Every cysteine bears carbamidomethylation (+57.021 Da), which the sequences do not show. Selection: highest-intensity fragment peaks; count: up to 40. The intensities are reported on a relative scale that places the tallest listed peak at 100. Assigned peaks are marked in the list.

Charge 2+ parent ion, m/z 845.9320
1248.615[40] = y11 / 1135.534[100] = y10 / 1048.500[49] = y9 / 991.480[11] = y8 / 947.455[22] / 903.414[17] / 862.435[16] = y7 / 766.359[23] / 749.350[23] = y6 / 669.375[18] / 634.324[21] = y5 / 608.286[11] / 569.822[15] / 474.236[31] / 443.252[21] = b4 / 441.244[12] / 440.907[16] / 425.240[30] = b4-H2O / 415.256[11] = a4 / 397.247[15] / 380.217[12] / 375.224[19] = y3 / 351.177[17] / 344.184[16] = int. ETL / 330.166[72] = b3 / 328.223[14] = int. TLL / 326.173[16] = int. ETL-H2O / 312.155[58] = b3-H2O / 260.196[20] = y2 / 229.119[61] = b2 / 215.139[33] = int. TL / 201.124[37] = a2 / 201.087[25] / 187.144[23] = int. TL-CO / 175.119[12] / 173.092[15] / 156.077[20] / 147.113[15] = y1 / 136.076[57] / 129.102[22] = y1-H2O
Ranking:
* VETLLSGEIDCVDLK, secure, 99%
Modified residues: only the fixed ones
Formula: C72H123N17O27S
Theoretical neutral mass: 1689.8495 Da
Cleavages seen: 12 of 14
From protein: Serine decarboxylase (AXG93_1420s1010, A0A176VWP5)
Organism: Marchantia polymorpha
Order taken from the database: V1-E2, C11-V12

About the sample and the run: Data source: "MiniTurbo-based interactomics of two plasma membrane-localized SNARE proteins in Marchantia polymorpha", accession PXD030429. Material from Marchantia polymorpha was analysed. The peptides result from digestion with trypsin. Note that the data were acquired on Q Exactive with HCD fragmentation.